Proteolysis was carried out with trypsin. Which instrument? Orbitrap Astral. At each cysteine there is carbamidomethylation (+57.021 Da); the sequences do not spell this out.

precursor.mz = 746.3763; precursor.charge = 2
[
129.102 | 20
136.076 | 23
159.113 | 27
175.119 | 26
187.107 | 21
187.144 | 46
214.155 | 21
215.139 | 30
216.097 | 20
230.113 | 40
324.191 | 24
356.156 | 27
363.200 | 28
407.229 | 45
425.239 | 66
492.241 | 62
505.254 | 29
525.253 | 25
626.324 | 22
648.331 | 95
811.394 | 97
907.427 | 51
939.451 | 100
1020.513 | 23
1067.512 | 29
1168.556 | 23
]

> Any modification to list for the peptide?
Yes. Modification list: cyclisation to pyroglutamate on the N-terminus.

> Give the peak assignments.
- y1 +R, 175.119
- y3 +ST, 363.200
- y4 +E, 492.241
- y6 +GV, 648.331
- y7 +Y, 811.394
- y8 +Q, 939.451
- y9 +Q, 1067.512
- y10 +T, 1168.556
- b3 +[Gln->pyro-Glu]-QVL, 324.191
- b4 +T, 425.239
- y9-H2O 2+, 525.253
- b4-H2O, 407.229
- int. LT-CO, 187.144
- int. LT, 215.139
- int. TQ, 230.113
- imm. Y, 136.076

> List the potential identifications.
[Gln->pyro-Glu]-QVLTQQYGVESTR - 99%

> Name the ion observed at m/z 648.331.
What appears at m/z 648.331 is y6, namely the last 6 residues (GVESTR), charge 1+.